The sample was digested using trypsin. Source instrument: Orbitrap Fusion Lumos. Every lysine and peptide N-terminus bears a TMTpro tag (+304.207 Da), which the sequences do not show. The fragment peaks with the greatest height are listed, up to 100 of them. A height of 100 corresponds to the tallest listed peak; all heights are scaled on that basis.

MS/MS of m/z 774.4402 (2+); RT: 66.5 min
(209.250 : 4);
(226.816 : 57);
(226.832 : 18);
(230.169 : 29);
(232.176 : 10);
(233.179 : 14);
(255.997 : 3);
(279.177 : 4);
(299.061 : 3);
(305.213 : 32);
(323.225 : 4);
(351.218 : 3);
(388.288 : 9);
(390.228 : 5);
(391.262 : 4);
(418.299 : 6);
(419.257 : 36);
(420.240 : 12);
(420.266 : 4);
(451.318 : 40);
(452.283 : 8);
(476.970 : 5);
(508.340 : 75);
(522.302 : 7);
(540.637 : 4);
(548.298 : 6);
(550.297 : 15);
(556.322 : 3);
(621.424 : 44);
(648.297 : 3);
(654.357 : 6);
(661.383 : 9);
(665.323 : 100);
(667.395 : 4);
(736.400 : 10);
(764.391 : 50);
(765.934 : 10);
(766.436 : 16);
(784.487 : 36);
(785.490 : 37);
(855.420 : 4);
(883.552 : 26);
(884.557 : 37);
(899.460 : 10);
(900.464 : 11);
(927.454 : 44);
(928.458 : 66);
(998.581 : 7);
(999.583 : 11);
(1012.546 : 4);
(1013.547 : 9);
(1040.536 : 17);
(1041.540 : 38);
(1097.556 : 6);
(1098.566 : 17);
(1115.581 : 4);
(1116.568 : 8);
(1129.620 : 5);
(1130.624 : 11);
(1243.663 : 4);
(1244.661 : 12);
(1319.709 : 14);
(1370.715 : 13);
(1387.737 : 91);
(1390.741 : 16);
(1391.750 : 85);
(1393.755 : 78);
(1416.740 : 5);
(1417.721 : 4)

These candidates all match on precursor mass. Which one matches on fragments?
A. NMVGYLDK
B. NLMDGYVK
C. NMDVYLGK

Result: C, NMDVYLGK. Count of matched b and y ions: 6 for A, 4 for B and 14 for C.

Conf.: confident
Identified fragments:
tag ion 305.213
a1 391.262
b1 419.257
y1 451.318
y2 508.340
a2 522.302
b2 550.297
y3 621.424
b3-NH3 648.297
b3 665.323
a4 736.400
b4 764.391
y4 784.487
y5 883.552
a5 899.460
a5 13C 900.464
b5 927.454
y6 998.581
a6 1012.546
b6 1040.536
b7 1097.556
y7 1129.620